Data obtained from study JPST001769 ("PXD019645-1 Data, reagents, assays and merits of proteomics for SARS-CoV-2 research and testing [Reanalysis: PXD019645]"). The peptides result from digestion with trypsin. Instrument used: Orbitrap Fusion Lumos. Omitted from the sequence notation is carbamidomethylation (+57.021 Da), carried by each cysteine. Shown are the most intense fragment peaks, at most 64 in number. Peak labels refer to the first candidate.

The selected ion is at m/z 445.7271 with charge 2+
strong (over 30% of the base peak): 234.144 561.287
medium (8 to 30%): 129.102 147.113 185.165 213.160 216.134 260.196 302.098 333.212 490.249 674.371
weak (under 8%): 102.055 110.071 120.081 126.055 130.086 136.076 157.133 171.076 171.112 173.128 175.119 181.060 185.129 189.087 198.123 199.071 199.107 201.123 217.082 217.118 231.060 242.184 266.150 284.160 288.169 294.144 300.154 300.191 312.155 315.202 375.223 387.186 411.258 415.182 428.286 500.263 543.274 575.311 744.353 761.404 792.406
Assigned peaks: 147.113 -> y1, 260.196 -> y2, 375.223 -> y3, 490.249 -> y4, 561.287 -> y5, 674.371 -> y6, 761.404 -> y7, 217.082 -> b2, 129.102 -> y1-H2O, 130.086 -> y1-NH3, 242.184 -> y2-H2O, 543.274 -> y5-H2O, 199.071 -> b2-H2O, 312.155 -> b3-H2O, 102.055 -> a1, 189.087 -> a2, 300.154 -> internal LAD, 302.098 -> internal ADD, 387.186 -> internal SLAD, 415.182 -> internal LADD
Peptide call: ESLADDLK
Match confidence: almost certain
Elemental formula: C37H63N9O16; Calculated mass: 889.4393 Da; Share of listed intensity explained: 43%; Bonds covered: 7 of 7; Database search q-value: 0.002; Measured neutral mass: 889.440 Da; Stretches of unproven order: none